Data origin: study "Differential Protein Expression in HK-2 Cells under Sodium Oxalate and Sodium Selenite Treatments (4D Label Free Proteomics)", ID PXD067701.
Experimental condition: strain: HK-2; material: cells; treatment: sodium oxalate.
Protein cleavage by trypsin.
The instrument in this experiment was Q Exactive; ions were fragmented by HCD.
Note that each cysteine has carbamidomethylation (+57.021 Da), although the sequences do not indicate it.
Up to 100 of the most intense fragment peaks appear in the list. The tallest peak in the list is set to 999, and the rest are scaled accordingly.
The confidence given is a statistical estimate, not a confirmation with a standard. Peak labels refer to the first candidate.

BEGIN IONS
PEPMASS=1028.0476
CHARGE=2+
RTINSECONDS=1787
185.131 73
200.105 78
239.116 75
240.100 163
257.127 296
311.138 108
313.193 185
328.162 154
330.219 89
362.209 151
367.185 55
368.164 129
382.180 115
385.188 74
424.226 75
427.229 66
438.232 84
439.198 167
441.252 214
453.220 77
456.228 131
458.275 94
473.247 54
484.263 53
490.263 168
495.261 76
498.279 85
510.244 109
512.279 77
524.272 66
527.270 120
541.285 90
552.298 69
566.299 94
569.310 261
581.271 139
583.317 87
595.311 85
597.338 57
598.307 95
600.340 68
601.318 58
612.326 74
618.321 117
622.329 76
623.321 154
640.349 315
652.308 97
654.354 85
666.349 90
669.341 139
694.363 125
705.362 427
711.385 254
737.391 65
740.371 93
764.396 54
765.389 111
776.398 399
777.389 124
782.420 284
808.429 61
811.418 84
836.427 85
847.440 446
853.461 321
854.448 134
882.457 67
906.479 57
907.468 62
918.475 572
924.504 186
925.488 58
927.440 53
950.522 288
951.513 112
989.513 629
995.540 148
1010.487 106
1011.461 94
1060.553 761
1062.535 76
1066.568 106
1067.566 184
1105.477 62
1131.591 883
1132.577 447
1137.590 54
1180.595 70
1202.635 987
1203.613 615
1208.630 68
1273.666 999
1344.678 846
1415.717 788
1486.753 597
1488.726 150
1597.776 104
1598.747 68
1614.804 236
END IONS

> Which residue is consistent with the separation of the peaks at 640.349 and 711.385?
Here the gap is 71.036, a match for alanine (A) with its residue mass of 71.037.

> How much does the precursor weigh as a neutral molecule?
Mass (neutral) 2054.081 Da, computed as (m/z − 1.00728) × 2.

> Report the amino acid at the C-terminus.
Residue: lysine (K).

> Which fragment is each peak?
y4+ at 362.209, y5+ +Q at 490.263, y6+ +Q at 618.321, y7+ +S at 705.362, y8+ +A at 776.398, y9+ +A at 847.440, y10+ +A at 918.475, y11+ +A at 989.513, y11++ at 495.261, y12+ +A at 1060.553, y13+ +A at 1131.591, y13++ at 566.299, y14+ +A at 1202.635, y15+ +A at 1273.666, y16+ +A at 1344.678, y17+ +A at 1415.717, y18+ +A at 1486.753, b2+ +LA at 185.131, b3+ +Q at 313.193, b4+ +Q at 441.252, b5+ +Q at 569.310, b6+ +A at 640.349, b7+ +A at 711.385, b8+ +A at 782.420, b9+ +A at 853.461, b10+ +A at 924.504, b11+ +A at 995.540, b12+ +A at 1066.568, b14+ +AA at 1208.630, y5-NH3+ at 473.247, b4-NH3+ at 424.226, b6-H2O+ at 622.329, b6-NH3+ at 623.321, b7-NH3+ at 694.363, b8-NH3+ at 765.389, b9-NH3+ at 836.427, b10-H2O+ at 906.479, b10-NH3+ at 907.468, int AQ at 200.105, int QQ at 257.127, int QQQ at 385.188, int AQQQ at 456.228

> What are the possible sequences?
LAQQQAAAAAAAAAAASQQGSAK
Confidence in the match: almost certain

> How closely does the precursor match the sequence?
Error in ppm: +14.7 (calculated m/z 1028.0325).

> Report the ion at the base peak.
It is y15+ at m/z 1273.666: the last 15 residues (AAAAAAAASQQGSAK), charge 1+.

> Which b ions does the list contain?
b2, b3, b4, b5, b6, b7, b8, b9, b10, b11, b12 and b14.